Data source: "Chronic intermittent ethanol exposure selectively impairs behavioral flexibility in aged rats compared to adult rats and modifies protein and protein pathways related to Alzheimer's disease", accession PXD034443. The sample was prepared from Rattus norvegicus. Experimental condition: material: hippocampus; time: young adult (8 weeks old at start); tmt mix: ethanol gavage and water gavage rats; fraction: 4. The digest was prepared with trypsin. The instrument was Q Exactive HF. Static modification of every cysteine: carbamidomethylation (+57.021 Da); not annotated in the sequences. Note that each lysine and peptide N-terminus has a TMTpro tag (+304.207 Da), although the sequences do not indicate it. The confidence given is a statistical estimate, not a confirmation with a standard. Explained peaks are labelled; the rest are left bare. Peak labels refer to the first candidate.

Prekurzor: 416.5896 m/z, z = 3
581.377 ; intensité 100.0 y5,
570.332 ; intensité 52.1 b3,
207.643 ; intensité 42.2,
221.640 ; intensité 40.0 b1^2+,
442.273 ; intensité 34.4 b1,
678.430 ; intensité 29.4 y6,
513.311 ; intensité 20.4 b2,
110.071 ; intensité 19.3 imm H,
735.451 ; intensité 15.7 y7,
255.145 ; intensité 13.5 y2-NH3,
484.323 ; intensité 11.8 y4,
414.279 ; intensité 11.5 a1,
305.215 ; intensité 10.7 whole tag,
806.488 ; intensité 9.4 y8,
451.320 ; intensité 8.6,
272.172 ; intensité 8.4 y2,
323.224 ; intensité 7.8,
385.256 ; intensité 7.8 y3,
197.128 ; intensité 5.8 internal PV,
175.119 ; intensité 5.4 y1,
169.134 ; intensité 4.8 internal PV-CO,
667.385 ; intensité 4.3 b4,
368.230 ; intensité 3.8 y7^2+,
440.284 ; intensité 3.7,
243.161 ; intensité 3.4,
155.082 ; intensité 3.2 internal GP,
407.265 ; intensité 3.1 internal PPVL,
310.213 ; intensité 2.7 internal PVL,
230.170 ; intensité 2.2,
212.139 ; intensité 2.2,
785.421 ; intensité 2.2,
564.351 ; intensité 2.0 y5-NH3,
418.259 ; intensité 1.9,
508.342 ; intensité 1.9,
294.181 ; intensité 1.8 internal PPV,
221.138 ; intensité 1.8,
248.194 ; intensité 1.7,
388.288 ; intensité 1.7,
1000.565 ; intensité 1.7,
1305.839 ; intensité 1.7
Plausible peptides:
* HAGPPVLPR [0.99]
Modifications: only the fixed ones
Chemical formula: C51[13C]7H95N15[15N]2O13
Calculated mass: 1246.7471 Da
Matched intensity: 83%